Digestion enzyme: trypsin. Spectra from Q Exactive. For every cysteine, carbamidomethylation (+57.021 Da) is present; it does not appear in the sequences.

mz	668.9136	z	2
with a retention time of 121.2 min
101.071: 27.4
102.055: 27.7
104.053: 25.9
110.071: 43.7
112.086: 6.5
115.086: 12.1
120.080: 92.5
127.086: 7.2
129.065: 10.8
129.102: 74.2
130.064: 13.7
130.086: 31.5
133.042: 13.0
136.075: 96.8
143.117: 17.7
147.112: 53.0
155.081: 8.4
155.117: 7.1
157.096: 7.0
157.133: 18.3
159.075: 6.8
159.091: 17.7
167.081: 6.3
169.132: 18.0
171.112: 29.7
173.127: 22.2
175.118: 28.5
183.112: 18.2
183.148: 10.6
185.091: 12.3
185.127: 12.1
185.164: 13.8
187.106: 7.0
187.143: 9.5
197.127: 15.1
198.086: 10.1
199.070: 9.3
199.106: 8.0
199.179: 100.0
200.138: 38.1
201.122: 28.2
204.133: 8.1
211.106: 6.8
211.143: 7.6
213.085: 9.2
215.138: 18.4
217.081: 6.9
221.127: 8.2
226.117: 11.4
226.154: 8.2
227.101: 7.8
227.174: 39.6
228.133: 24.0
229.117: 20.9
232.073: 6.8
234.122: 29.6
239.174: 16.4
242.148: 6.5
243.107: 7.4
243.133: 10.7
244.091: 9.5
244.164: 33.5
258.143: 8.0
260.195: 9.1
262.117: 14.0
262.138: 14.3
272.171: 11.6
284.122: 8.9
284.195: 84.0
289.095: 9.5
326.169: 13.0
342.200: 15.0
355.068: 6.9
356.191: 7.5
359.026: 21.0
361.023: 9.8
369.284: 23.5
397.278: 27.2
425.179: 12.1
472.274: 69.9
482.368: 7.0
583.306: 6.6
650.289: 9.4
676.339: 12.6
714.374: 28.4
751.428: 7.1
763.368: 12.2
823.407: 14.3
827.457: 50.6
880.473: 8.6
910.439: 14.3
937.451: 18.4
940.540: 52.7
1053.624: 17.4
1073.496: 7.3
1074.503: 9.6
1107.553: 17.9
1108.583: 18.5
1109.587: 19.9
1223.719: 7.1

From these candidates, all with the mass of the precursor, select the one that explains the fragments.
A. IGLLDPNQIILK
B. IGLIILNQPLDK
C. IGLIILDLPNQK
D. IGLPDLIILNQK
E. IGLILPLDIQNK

Best fit: B
Matched b and y fragment ions: 8 for A, 11 for B, 9 for C, 5 for D and 8 for E.

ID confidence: confident, 99%
Annotation: b_3 at 284.195 | y_1-H2O at 129.102 | y_4 at 472.274 | y_1 at 147.112 | y_8 at 940.540 | y_7 at 827.457 | y_1-NH3 at 130.086 | b_2 at 171.112 | y_6 at 714.374 | Q immonium at 101.071 | b_4 at 397.278 | a_4 at 369.284 | a_2 at 143.117 | y_9 at 1053.624 | y_2 at 262.138 | int PLD at 326.169 | int LNQ at 356.191 | y_11 at 1223.719 | y_5-NH3 at 583.306